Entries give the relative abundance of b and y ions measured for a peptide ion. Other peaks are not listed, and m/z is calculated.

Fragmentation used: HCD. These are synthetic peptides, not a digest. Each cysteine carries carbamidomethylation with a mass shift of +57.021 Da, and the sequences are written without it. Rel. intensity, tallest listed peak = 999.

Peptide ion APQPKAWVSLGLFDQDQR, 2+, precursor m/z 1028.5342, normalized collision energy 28
-----
mz[297.156]=133 = b3
mz[303.178]=666 = y2
mz[522.303]=133 = b5
mz[546.263]=333 = y4
mz[593.341]=200 = b6
mz[661.290]=67 = y5
mz[779.420]=200 = b7
mz[808.358]=133 = y6
mz[878.488]=266 = b8
mz[880.460]=999 = y15++
mz[921.442]=67 = y7
mz[944.489]=133 = y16++
mz[978.464]=400 = y8
mz[993.016]=200 = y17++
mz[1078.604]=133 = b10
mz[1091.548]=133 = y9
mz[1178.580]=666 = y10
mz[1277.648]=400 = y11
mz[1463.728]=466 = y12
mz[1510.805]=67 = b14
mz[1534.765]=333 = y13
mz[1753.891]=133 = b16
mz[1759.913]=333 = y15
-----

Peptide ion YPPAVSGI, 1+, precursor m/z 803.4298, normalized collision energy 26
-----
mz[261.123]=390 = b2
mz[276.155]=10 = y3
mz[358.176]=60 = b3
mz[375.224]=30 = y4
mz[429.213]=420 = b4
mz[528.282]=999 = b5
mz[543.314]=400 = y6
mz[615.314]=280 = b6
mz[640.366]=699 = y7
mz[672.335]=140 = b7
-----

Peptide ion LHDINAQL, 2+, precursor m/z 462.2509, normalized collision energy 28
-----
mz[132.102]=599 = y1
mz[251.150]=270 = b2
mz[260.160]=70 = y2
mz[297.156]=200 = b5++
mz[332.674]=549 = b6++
mz[366.177]=350 = b3
mz[396.704]=30 = b7++
mz[479.261]=260 = b4
mz[593.304]=999 = b5
mz[664.341]=929 = b6
mz[792.400]=420 = b7
-----

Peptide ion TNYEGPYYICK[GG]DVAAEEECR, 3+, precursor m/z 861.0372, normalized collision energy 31
-----
mz[175.119]=60 = y1
mz[216.098]=799 = b2
mz[335.150]=160 = y2
mz[379.161]=190 = b3
mz[464.192]=110 = y3
mz[508.204]=70 = b4
mz[565.225]=50 = b5
mz[593.235]=260 = y4
mz[660.796]=60 = y10++
mz[722.277]=260 = y5
mz[740.811]=60 = y11++
mz[793.315]=569 = y6
mz[797.353]=80 = y12++
mz[864.352]=999 = y7
mz[878.885]=80 = y13++
mz[963.420]=320 = y8
mz[1008.943]=140 = y15++
mz[1037.454]=160 = y16++
mz[1078.447]=460 = y9
mz[1101.975]=40 = y17++
mz[1320.585]=170 = y10
mz[1480.615]=360 = y11
mz[1593.700]=160 = y12
mz[1756.763]=60 = y13
-----

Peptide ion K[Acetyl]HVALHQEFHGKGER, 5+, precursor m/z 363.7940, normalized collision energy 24
-----
mz[175.119]=120 = y1
mz[228.458]=50 = y6+++
mz[273.653]=360 = y5++
mz[277.480]=160 = y7+++
mz[308.172]=250 = b2
mz[342.183]=310 = y6++
mz[361.183]=470 = y3
mz[408.867]=699 = y10+++
mz[415.717]=300 = y7++
mz[428.743]=50 = b7++
mz[446.562]=280 = y11+++
mz[470.241]=659 = y12+++
mz[478.277]=90 = b4
mz[480.238]=240 = y8++
mz[489.278]=170 = y4
mz[493.264]=130 = b8++
mz[503.264]=549 = y13+++
mz[544.268]=390 = y9++
mz[546.299]=380 = y5
mz[548.950]=999 = y14+++
mz[612.797]=240 = y10++
mz[669.339]=100 = y11++
mz[683.358]=40 = y6
mz[704.858]=260 = y12++
mz[754.392]=40 = y13++
mz[830.427]=90 = y7
-----

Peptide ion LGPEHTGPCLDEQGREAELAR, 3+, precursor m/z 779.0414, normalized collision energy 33
-----
mz[175.119]=220 = y1
mz[268.166]=30 = b3
mz[359.240]=60 = y3
mz[397.208]=30 = b4
mz[515.275]=130 = y9++
mz[534.267]=140 = b5
mz[559.320]=70 = y5
mz[579.797]=430 = y10++
mz[635.315]=70 = b6
mz[637.310]=70 = y11++
mz[688.362]=80 = y6
mz[773.868]=30 = y13++
mz[822.394]=300 = y14++
mz[850.905]=989 = y15++
mz[901.429]=999 = y16++
mz[969.958]=390 = y17++
mz[988.942]=40 = b18++
mz[1034.479]=140 = y18++
mz[1083.006]=30 = y19++
mz[1177.531]=60 = b11
-----

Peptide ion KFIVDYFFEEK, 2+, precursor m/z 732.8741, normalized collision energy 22
-----
mz[147.113]=204 = y1
mz[276.155]=290 = y2
mz[389.255]=279 = b3
mz[405.198]=75 = y3
mz[488.323]=268 = b4
mz[552.266]=118 = y4
mz[595.292]=43 = y9++
mz[603.350]=311 = b5
mz[668.827]=43 = y10++
mz[699.335]=118 = y5
mz[766.413]=75 = b6
mz[862.398]=376 = y6
mz[913.482]=86 = b7
mz[977.425]=451 = y7
mz[1060.550]=86 = b8
mz[1076.494]=633 = y8
mz[1189.593]=999 = b9
mz[1318.635]=183 = b10
mz[1336.646]=848 = y10
-----

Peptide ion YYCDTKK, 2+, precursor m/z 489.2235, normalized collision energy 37
-----
mz[147.113]=360 = y1
mz[275.208]=300 = y2
mz[327.134]=50 = b2
mz[376.255]=539 = y3
mz[407.692]=60 = y6++
mz[491.282]=220 = y4
mz[651.313]=999 = y5
mz[814.376]=779 = y6
-----

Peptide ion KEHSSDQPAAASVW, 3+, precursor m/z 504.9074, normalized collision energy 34
-----
mz[205.097]=999 = y1
mz[258.145]=20 = b2
mz[304.166]=70 = y2
mz[342.651]=20 = b6++
mz[395.204]=30 = b3
mz[406.680]=180 = b7++
mz[455.207]=300 = b8++
mz[490.725]=719 = b9++
mz[526.244]=619 = b10++
mz[561.762]=180 = b11++
mz[569.268]=10 = b5
mz[605.278]=80 = b12++
mz[684.295]=80 = b6
mz[812.353]=350 = b7
mz[909.406]=10 = b8
mz[980.443]=100 = b9
mz[1051.480]=50 = b10
mz[1122.517]=20 = b11
mz[1209.549]=30 = b12
-----

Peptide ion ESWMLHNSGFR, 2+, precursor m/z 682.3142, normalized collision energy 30
-----
mz[175.119]=95 = y1
mz[217.082]=24 = b2
mz[322.187]=24 = y2
mz[359.175]=178 = y6++
mz[379.209]=59 = y3
mz[403.161]=309 = b3
mz[415.717]=119 = y7++
mz[466.241]=131 = y4
mz[481.237]=166 = y8++
mz[534.202]=71 = b4
mz[574.277]=309 = y9++
mz[580.284]=464 = y5
mz[617.793]=166 = y10++
mz[647.286]=36 = b5
mz[717.343]=999 = y6
mz[784.345]=59 = b6
mz[830.427]=619 = y7
mz[898.388]=24 = b7
mz[961.467]=428 = y8
mz[1147.547]=71 = y9
-----

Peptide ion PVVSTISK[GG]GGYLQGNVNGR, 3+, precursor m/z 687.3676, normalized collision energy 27
-----
mz[175.119]=50 = y1
mz[197.128]=999 = b2
mz[232.140]=100 = y2
mz[296.197]=360 = b3
mz[346.183]=210 = y3
mz[372.691]=40 = y7++
mz[383.229]=170 = b4
mz[429.233]=40 = y8++
mz[445.252]=110 = y4
mz[484.277]=120 = b5
mz[539.275]=10 = y10++
mz[559.295]=140 = y5
mz[597.361]=110 = b6
mz[602.322]=40 = b11++
mz[616.316]=999 = y6
mz[658.864]=40 = b12++
mz[684.393]=70 = b7
mz[688.855]=190 = y12++
mz[722.893]=30 = b13++
mz[732.371]=360 = y13++
mz[744.375]=909 = y7
mz[788.913]=220 = y14++
mz[839.437]=120 = y15++
mz[857.459]=519 = y8
mz[882.953]=310 = y16++
mz[926.531]=40 = b8
mz[932.487]=460 = y17++
mz[982.021]=70 = y18++
mz[1020.522]=130 = y9
mz[1077.544]=190 = y10
mz[1134.565]=589 = y11
mz[1203.637]=50 = b11
mz[1316.721]=30 = b12
mz[1376.703]=60 = y12
mz[1463.735]=120 = y13
-----

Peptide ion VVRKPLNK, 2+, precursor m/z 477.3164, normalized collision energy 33
-----
mz[147.113]=589 = y1
mz[199.144]=170 = b2
mz[261.156]=629 = y2
mz[347.242]=190 = b6++
mz[355.245]=330 = b3
mz[374.240]=80 = y3
mz[404.264]=210 = b7++
mz[427.782]=70 = y7++
mz[471.293]=230 = y4
mz[483.340]=619 = b4
mz[599.388]=150 = y5
mz[693.477]=999 = b6
mz[807.520]=769 = b7
mz[854.557]=100 = y7
-----

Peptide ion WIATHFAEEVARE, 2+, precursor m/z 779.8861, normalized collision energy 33
-----
mz[148.060]=60 = y1
mz[300.171]=340 = b2
mz[304.162]=40 = y2
mz[371.208]=130 = b3
mz[375.199]=80 = y3
mz[472.255]=40 = b4
mz[474.267]=140 = y4
mz[544.262]=500 = y9++
mz[594.786]=220 = y10++
mz[603.310]=170 = y5
mz[609.314]=70 = b5
mz[630.304]=360 = y11++
mz[686.846]=170 = y12++
mz[706.359]=50 = b12++
mz[732.352]=190 = y6
mz[756.383]=70 = b6
mz[803.389]=739 = y7
mz[827.420]=30 = b7
mz[950.458]=999 = y8
mz[956.462]=30 = b8
mz[1085.505]=40 = b9
mz[1087.517]=480 = y9
mz[1184.573]=20 = b10
mz[1188.564]=290 = y10
mz[1259.601]=659 = y11
mz[1372.686]=40 = y12
-----